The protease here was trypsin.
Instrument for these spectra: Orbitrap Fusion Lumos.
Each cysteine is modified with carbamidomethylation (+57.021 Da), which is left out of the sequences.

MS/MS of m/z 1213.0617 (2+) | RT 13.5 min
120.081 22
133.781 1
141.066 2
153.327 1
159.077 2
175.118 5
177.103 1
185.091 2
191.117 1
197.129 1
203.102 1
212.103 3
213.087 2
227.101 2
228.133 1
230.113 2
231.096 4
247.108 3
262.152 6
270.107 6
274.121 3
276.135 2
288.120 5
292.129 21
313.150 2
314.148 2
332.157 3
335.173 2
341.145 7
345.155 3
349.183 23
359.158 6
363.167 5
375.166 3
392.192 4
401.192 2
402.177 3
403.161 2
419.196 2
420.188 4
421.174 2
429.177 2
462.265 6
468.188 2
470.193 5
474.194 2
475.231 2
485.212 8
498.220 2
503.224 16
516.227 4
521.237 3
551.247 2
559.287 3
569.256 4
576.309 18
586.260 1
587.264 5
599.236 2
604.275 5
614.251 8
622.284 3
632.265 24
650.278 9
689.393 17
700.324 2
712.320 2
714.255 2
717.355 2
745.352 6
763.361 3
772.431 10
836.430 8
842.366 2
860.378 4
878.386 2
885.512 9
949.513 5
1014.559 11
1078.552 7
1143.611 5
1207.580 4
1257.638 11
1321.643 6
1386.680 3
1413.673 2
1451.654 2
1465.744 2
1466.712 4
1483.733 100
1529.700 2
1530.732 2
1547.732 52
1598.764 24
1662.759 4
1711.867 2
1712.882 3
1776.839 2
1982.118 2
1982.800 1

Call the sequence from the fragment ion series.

The precursor ion (m/z 1213.0617, charge 2+) has a neutral mass of 2424.109 Da.

Reading the y ions from the C-terminus, with water plus a proton (19.018) as the start:
y1 175.118: +156.100 = R
y2 262.152: +87.034 = S
y3 349.183: +87.031 = S
y4 462.265: +113.082 = L/I
y5 576.309: +114.044 = N
y6 689.393: +113.084 = L/I
y7 836.430: +147.037 = M(+15.99)
y8 949.513: +113.083 = L/I
y9 1078.552: +129.039 = E
y11 1321.643: +243.091 = maybe D + Q, or E + N, or G + W; order not shown
y13 1547.732: +226.089 = maybe E + P; order not shown
y14 1662.759: +115.027 = D
Last y ion to MH+: 762.36 = residues not identified by this step

From a start of one proton (1.007), the b ions read from the N-terminal end:
b(n) 292.129: +291.122 = maybe Q + Y; order not shown
b(n) 363.167: +71.038 = A
b(n) 420.188: +57.021 = G
b(n) 521.237: +101.049 = T
b(n) 650.278: +129.041 = E
b(n) 763.361: +113.083 = L/I
b(n) 878.386: +115.025 = D

Result: <291.122>AGTELD<226.089><243.091>ELM(ox)LNLSSR, incomplete where a mass is shown. I and L are not distinguished.

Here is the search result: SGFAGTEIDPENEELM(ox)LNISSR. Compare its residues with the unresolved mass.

291.122: SGF, 291.122 by calculation
226.089: PE, 226.095 by calculation
243.091: NE, 243.086 by calculation
Its calculated mass is 2424.111 Da, and the precursor gives 2424.109.

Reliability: 0.99
Annotation: 1483.73 y13-CH4SO, 1547.73 y13, 1598.76 y14-CH4SO, 632.27 b7-H2O, 349.18 y3, 120.08 imm(F), 292.13 b3, 576.31 y5, 689.39 y6, 503.22 b6-H2O, 1014.56 y9-CH4SO, 1257.64 y11-CH4SO, 772.43 y7-CH4SO, 885.51 y8-CH4SO, 650.28 b7, 836.43 y7, 341.15 internal-PEN, 1078.55 y9, 359.16 internal-AGTE, 262.15 y2, 462.27 y4, 745.35 b8-H2O, 1321.64 y11, 270.11 internal-GTE-H2O, 363.17 b4, 949.51 y8, 175.12 y1, 288.12 internal-GTE, 1662.76 y14, 860.38 b9-H2O, 420.19 b5, 392.19 a5, 231.10 internal-TE, 212.10 internal-AGT-H2O, 622.28 a7, 559.29 y5-NH3, 274.12 b3-H2O, 521.24 b6, 332.16 y3-NH3, 345.16 b4-H2O, 763.36 b8, 1386.68 y12-CH4SO, 402.18 b5-H2O, 878.39 b9, 213.09 internal-DP, 141.07 internal-GT-H2O, 230.11 internal-AGT, 159.08 internal-GT, 227.10 internal-PE, 335.17 a4, 185.09 internal-DP-CO, 276.14 internal-GFA, 203.10 internal-TE-CO, 228.13 internal-LN